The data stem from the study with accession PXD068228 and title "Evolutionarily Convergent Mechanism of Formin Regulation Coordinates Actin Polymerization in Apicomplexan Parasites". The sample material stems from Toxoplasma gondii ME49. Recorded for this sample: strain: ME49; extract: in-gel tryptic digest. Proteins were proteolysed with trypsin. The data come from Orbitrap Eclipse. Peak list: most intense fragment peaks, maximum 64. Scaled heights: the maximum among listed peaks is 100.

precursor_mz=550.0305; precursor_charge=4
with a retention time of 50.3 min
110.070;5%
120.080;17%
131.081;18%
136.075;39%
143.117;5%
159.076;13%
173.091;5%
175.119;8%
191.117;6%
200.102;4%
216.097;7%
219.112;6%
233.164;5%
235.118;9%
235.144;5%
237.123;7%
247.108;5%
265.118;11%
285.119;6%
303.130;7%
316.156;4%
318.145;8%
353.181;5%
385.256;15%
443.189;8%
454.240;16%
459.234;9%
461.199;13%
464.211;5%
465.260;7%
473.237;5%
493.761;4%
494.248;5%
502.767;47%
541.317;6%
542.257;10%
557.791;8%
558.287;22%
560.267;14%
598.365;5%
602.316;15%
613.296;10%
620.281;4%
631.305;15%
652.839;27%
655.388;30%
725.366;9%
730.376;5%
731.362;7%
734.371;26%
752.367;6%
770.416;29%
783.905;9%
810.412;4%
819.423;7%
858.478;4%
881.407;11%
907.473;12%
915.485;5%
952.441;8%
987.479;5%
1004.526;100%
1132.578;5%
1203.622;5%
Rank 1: SASSQVAVYTAQPHDGGGVPLR, firm, 99%
Modifications: none
Formula: C94H149N29O32
Calculated monoisotopic mass: 2196.0923 Da
Precursor mass error: +0.3 ppm
Explained intensity: 82%
Bond coverage: 15 of 21
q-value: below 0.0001
Observed mass: 2196.093 Da
Ion assignments:
- imm. H, 110.070
- a2+, 131.081
- imm. Y, 136.075
- b2+, 159.076
- int. TA, 173.091
- y1+, 175.119
- int. AQ, 200.102
- int. SQ, 216.097
- int. PH, 235.118
- int. YT-CO, 237.123
- int. YT-H2O, 247.108
- int. YT, 265.118
- int. SSQ-H2O, 285.119
- int. SSQ, 303.130
- y3+, 385.256
- b5-H2O+, 443.189
- y9++, 454.240
- b5+, 461.199
- int. YTAQ, 464.211
- y10-H2O++, 493.761
- y10-NH3++, 494.248
- y10++, 502.767
- b6-H2O+, 542.257
- y11-H2O++, 557.791
- y11-NH3++, 558.287
- b6+, 560.267
- y6+, 598.365
- y12++, 602.316
- b7-H2O+, 613.296
- b7+, 631.305
- y13++, 652.839
- y7+, 655.388
- y14-H2O++, 725.366
- b8+, 730.376
- y14++, 734.371
- y8+, 770.416
- y15++, 783.905
- y16-H2O++, 810.412
- y16++, 819.423
- y9+, 907.473
- y10+, 1004.526
- y11+, 1132.578
- y12+, 1203.622